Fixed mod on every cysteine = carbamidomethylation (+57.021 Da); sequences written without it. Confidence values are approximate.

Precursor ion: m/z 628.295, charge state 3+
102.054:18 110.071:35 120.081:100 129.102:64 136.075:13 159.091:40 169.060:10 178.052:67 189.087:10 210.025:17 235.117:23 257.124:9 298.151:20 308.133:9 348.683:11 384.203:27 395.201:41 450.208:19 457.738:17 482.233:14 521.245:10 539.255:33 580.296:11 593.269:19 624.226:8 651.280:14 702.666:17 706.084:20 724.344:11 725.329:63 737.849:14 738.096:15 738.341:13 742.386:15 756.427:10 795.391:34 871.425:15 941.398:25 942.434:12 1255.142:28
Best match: HKEDTLAFSEWGSPHAA
Conf.: fairly confident
Modified residues: none
Molecular formula: C84H119N23O27
Theoretical neutral mass: 1881.8646 Da
Organism: Homo sapiens
Order not shown by the fragments: H1-E3, D4-L6, S9-E10, S13-P14, H15-A17
Fragment matches: y3 298.15 | y5 482.23 | y6 539.26 | y7 725.33 | y9 941.40 | b3 395.20 | b6 724.34 | b7 795.39 | y6-H2O 521.25 | b5-H2O 593.27 | internal-PH 235.12 | imm. E 102.05 | imm. H 110.07 | imm. F 120.08 | imm. W 159.09

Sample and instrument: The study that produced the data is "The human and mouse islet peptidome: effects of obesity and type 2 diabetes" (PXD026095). The study's record names Homo sapiens and Mus musculus. No protease step here; the peptides were measured undigested. Spectra from Q Exactive.